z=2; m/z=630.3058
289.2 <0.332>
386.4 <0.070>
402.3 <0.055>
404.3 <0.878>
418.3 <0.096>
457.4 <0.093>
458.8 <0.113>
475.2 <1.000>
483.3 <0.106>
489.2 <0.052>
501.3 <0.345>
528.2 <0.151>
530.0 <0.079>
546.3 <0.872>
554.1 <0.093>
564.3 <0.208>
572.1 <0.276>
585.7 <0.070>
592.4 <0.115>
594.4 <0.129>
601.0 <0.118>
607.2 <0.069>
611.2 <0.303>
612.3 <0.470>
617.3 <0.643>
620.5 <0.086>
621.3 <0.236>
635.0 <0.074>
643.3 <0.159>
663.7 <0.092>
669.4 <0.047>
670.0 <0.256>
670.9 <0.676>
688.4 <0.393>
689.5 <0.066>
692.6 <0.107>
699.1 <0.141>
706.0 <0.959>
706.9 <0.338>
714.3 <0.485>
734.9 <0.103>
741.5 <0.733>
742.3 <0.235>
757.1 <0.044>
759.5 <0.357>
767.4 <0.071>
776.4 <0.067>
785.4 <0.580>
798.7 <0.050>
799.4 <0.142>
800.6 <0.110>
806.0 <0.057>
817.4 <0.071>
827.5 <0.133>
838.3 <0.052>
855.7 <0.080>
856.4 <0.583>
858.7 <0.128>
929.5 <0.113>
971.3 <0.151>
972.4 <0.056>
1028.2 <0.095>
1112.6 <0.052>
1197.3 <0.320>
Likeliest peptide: GSDAAVAAAAADGGR
Confidence in the match: very high
Modifications: none; Calculated monoisotopic mass: 1258.5902 Da; Mass error: +5.4 ppm; Bond coverage: 9 of 14; Residues whose order the peaks leave open: G1-A4, G13-R15
Labelled peaks:
475.2  y5+
404.3  y4+
546.3  y6+
617.3  y7+
856.4  b11+
785.4  b10+
714.3  b9+
688.4  y8+
759.5  y9+
501.3  b6+
289.2  y3+
621.3  precursor-H2O++
643.3  b8+
528.2  y6-H2O+
929.5  y11+
483.3  b6-H2O+
767.4  b10-H2O+
689.5  y8+ 13C
402.3  b5+

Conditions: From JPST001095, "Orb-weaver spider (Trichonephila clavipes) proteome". In terms of species, the sample is from Trichonephila clavipes. Sample details: material: dragline silk. Cleavage enzyme: trypsin. Measured on LTQ Orbitrap. The fragment scans are low resolution (about ±0.5 m/z).